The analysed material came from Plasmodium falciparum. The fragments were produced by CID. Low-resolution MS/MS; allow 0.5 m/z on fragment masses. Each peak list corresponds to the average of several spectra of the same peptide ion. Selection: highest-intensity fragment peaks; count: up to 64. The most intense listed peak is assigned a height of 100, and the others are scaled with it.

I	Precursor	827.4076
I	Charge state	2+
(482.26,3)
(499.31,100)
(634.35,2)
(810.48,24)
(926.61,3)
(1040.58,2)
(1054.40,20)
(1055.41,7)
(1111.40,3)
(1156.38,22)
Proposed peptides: {"E(pyro)VTSTNDDPLTPLNR": "90%"}
Modified residues: cyclisation to pyroglutamate on E1
Matched intensity: 82%
Cleavages seen: 4 of 14
Organism: Plasmodium falciparum
What each peak is:
499.31  y4
810.48  y7
1054.40  b10
1055.41  b10 isotope
1040.58  y9